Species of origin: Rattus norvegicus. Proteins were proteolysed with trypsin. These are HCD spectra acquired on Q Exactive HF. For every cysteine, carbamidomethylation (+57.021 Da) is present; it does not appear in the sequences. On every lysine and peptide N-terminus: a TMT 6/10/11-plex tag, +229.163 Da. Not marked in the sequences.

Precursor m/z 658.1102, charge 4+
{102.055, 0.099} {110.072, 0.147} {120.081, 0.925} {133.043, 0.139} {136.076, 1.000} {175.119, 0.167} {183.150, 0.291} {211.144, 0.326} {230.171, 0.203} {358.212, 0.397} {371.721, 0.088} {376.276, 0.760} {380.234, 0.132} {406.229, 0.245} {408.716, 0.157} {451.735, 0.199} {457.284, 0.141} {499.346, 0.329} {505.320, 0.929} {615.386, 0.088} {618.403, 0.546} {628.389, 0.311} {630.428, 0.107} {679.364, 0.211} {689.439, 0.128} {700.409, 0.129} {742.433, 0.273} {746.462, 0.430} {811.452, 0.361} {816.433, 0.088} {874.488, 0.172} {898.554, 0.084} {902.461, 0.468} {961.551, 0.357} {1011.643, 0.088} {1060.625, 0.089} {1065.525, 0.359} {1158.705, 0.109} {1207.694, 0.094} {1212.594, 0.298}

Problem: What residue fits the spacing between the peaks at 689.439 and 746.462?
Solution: The spacing comes out at 57.023. That corresponds to glycine (G), residue mass 57.021.

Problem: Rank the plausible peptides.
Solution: LGVENCYFPIFVSQGALEK
Estimated probability: 0.99

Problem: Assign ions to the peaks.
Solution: 102.06 -> E immonium | 120.08 -> F immonium | 133.04 -> C(cam) immonium | 136.08 -> Y immonium | 183.15 -> internal PI-CO | 211.14 -> internal PI | 230.17 -> tag ion | 358.21 -> internal FPI | 376.28 -> y1 | 457.28 -> internal PIFV | 499.35 -> b3 | 505.32 -> y2 | 618.40 -> y3 | 628.39 -> b4 | 689.44 -> y4 | 700.41 -> y11-H2O++ | 742.43 -> b5 | 746.46 -> y5 | 902.46 -> b6 | 961.55 -> y7 | 1060.63 -> y8 | 1065.53 -> b7 | 1207.69 -> y9 | 1212.59 -> b8

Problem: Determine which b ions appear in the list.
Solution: b3, b4, b5, b6, b7 and b8.

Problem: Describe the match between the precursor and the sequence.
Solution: We calculate m/z 658.1080, so the error is +3.4 ppm.

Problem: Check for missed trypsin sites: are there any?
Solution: None present.

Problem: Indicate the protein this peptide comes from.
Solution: Bifunctional glutamate/proline--tRNA ligase (Eprs1, A0A8I6GJ92), residues 1078 to 1096; number of other genes with the same peptide: 1.